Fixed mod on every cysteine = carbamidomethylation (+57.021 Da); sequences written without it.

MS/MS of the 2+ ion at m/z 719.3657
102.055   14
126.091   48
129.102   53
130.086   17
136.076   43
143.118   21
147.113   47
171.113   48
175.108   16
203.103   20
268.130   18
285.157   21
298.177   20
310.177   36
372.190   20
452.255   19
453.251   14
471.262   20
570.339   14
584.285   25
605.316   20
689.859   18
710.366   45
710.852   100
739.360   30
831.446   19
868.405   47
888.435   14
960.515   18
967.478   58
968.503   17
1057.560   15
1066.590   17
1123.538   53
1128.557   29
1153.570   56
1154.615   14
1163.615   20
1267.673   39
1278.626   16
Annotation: 147.113 (y1); 310.177 (y2); 452.255 (y4); 739.360 (y7); 868.405 (y8); 967.478 (y9); 1153.570 (y11); 171.113 (b1); 285.157 (b2); 372.190 (b3); 471.262 (b4); 1128.557 (b11); 129.102 (y1-18); 130.086 (y1-17); 268.130 (b2-17); 453.251 (b4-18); 143.118 (a1); 710.366 (p-18^2+); 710.852 (p-17^2+); 102.055 (immonium E); 136.076 (immonium Y)
Best hit: (ac)-KNSVVEASEAAYK
Chance of being right: 0.99
Mods: acetylation on the N-terminus | Elemental formula: C62H100N16O23 | Precursor error: +1.5 ppm | Matched intensity: 64% | Protein's organism: Homo sapiens

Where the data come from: Origin (species): Homo sapiens. The protease here was trypsin. Spectra were acquired by HCD fragmentation.